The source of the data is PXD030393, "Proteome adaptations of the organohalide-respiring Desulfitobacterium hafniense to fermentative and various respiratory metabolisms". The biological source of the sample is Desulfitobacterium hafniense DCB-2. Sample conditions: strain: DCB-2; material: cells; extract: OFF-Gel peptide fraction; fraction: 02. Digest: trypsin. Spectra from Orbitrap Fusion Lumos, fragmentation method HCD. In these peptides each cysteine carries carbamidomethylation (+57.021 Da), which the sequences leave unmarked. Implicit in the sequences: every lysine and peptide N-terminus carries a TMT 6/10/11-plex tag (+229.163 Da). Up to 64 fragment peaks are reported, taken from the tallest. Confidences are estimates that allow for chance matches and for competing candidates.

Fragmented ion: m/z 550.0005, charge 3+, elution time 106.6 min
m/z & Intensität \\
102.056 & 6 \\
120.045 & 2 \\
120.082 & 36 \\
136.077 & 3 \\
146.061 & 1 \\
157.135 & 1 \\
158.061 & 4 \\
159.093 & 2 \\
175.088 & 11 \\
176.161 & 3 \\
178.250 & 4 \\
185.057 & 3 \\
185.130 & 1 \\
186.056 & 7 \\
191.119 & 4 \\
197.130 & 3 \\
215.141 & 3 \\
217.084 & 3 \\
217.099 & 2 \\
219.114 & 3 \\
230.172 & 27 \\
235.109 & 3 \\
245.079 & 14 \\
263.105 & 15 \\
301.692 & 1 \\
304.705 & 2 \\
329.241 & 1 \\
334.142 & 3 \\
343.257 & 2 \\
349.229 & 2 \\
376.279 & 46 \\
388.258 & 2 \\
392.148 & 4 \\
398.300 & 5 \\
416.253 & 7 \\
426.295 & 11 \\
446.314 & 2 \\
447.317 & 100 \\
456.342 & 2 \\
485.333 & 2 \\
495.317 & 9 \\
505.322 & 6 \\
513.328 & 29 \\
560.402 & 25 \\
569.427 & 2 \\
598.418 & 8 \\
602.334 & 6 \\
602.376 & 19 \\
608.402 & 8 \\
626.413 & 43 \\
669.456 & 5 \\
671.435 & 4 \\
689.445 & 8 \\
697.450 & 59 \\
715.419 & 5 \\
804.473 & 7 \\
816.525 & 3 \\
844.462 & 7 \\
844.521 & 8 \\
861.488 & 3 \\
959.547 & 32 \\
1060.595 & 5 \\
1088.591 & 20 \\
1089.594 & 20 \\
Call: PVSLAFDEIAK (99%)
Modifications: only the fixed ones | Molecular formula: C71[13C]8H128N14[15N]2O21 | Calculated mass: 1646.9649 Da | Source protein: DNA-directed RNA polymerase subunit omega (rpoZ, B8FSC1) | Location: 45-55 | Organism: Desulfitobacterium hafniense
Marked peaks: 376.279 (y1), 447.317 (y2), 560.402 (y3), 689.445 (y4), 804.473 (y5), 426.295 (b2), 513.328 (b3), 626.413 (b4), 697.450 (b5), 844.521 (b6), 959.547 (b7), 1088.591 (b8), 671.435 (y4-H2O), 495.317 (b3-H2O), 608.402 (b4-H2O), 398.300 (a2), 485.333 (a3), 598.418 (a4), 669.456 (a5), 816.525 (a6), 1060.595 (a8), 157.135 (internal-LA-CO), 185.130 (internal-LA), 191.119 (internal-AF-CO), 217.084 (internal-DE-CO), 219.114 (internal-AF), 235.109 (internal-FD-CO), 245.079 (internal-DE), 263.105 (internal-FD), 334.142 (internal-AFD), 392.148 (internal-FDE), 102.056 (immonium E), 120.082 (immonium F), 230.172 (cleaved tag), 1089.594 (b8 isotope)